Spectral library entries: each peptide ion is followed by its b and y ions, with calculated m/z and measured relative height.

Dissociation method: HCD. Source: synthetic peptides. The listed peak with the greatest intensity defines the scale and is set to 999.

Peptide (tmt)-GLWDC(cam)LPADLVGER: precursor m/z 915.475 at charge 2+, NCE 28
175.119|260 "y1"
287.192|110 "b1"
304.162|30 "y2"
361.183|100 "y3"
400.276|320 "b2"
460.251|50 "y4"
573.336|999 "y5"
586.355|160 "b3"
688.362|40 "y6"
701.382|819 "b4"
856.452|320 "y8"
861.413|120 "b5"
969.536|70 "y9"
974.497|320 "b6"
1129.567|380 "y10"
1142.587|20 "b8"
1244.594|60 "y11"
1257.614|300 "b9"
1370.698|30 "b10"
1430.673|50 "y12"
1469.766|20 "b11"
1655.830|20 "b13"

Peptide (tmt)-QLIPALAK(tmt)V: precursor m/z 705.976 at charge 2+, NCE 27
330.236|70 "y4++"
358.229|170 "b1"
471.313|260 "b2"
475.344|50 "y2"
546.381|60 "y3"
584.397|999 "b3"
647.437|240 "b8++"
659.465|40 "y4"
730.502|10 "y5"
752.487|30 "b5"
827.555|929 "y6"
865.571|20 "b6"
940.639|110 "y7"
1053.723|130 "y8"

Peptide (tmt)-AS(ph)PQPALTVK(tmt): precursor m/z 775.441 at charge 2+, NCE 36
301.207|639 "b1"
376.276|999 "y1"
429.287|40 "y6++"
468.206|140 "b2"
475.344|390 "y2"
576.392|529 "y3"
689.476|230 "y4"
693.317|100 "b4"
760.513|80 "y5"
857.566|779 "y6"
861.407|20 "b6"
985.624|50 "y7"
1082.677|210 "y8"

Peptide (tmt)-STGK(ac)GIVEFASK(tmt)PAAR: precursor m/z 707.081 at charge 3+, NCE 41
175.119|390 "y1"
246.156|40 "y2"
317.202|210 "b1"
323.192|80 "b4++"
351.703|150 "b5++"
414.246|390 "y4"
418.250|100 "b2"
465.290|90 "y7++"
475.271|120 "b3"
538.824|110 "y8++"
603.346|60 "y9++"
645.377|340 "b4"
652.880|70 "y10++"
702.398|999 "b5"
771.504|60 "y5"
815.482|450 "b6"
858.536|90 "y6"
914.551|150 "b7"
929.573|140 "y7"
973.062|50 "b15++"
1043.593|150 "b8"
1076.641|180 "y8"
1205.684|190 "y9"
1304.752|130 "y10"
1474.858|80 "y12"

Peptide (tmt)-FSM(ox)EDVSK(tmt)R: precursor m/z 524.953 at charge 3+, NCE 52
175.119|999 "y1"
266.692|120 "y2++"
310.208|80 "y3++"
359.742|989 "y4++"
377.239|410 "b1"
417.256|110 "y5++"
464.271|400 "b2"
481.777|60 "y6++"
532.377|10 "y2"
611.306|20 "b3"
619.409|20 "y3"
718.477|50 "y4"
833.504|10 "y5"
1196.614|40 "y8"

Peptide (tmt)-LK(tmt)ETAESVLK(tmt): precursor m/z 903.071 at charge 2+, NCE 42
343.254|380 "b1"
376.276|999 "y1"
489.360|440 "y2"
501.323|60 "b5++"
565.845|190 "b6++"
588.428|110 "y3"
609.361|130 "b7++"
675.460|250 "y4"
700.512|330 "b2"
731.948|40 "y9++"
804.503|80 "y5"
829.555|310 "b3"
875.540|90 "y6"
930.602|190 "b4"
976.588|130 "y7"
1001.640|180 "b5"
1105.630|60 "y8"
1130.682|330 "b6"
1217.714|270 "b7"
1316.783|80 "b8"
1429.867|50 "b9"
1462.888|30 "y9"